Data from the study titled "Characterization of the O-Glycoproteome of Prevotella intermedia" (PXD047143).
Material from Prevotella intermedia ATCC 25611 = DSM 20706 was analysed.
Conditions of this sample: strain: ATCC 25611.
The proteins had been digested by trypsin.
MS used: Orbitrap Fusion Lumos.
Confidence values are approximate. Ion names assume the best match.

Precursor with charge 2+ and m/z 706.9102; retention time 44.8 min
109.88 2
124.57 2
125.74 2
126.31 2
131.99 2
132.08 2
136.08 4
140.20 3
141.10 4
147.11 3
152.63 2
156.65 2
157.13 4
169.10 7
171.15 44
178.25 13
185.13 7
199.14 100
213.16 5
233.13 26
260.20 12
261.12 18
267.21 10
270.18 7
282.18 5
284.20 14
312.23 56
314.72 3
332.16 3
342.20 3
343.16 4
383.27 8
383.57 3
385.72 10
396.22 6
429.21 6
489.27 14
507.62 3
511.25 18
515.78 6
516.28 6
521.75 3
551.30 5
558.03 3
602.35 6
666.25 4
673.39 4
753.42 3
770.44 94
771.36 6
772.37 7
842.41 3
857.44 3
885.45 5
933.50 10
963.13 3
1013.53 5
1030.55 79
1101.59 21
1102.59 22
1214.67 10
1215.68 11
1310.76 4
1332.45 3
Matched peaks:
* 147.11 = y1 +K
* 260.20 = y2 +L
* 489.27 = y4 +ND
* 602.35 = y5 +I
* 673.39 = y6 +A
* 770.44 = y7 +P
* 385.72 = y7++
* 933.50 = y8 +Y
* 1030.55 = y9 +P
* 515.78 = y9++
* 1101.59 = y10 +A
* 551.30 = y10++
* 1214.67 = y11 +I
* 199.14 = b2 +VV
* 312.23 = b3 +I
* 383.27 = b4 +A
* 753.42 = y7-NH3
* 1013.53 = y9-NH3
* 171.15 = a2
* 141.10 = internal AP-CO
* 157.13 = internal IA-CO
* 169.10 = internal AP
* 185.13 = internal IA
* 213.16 = internal VI
* 233.13 = internal PY-CO
* 261.12 = internal PY
* 282.18 = internal IAP
* 284.20 = internal VIA
* 332.16 = internal APY
* 343.16 = internal IND
* 396.22 = internal PAIN
* 429.21 = internal APYP
* 511.25 = internal PAIND
* 136.08 = immonium Y
* 516.28 = y9++ 13C
* 1102.59 = y10 13C
* 1215.68 = y11 13C
Call: VVIAPYPAINDLK
Reliability: very high
Lower-ranked matches: none
Mods: none
Error: -1.2 ppm
Cleavages seen: 10 of 12
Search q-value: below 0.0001
Measured neutral mass: 1411.806 Da
Stretches of unproven order: N10-D11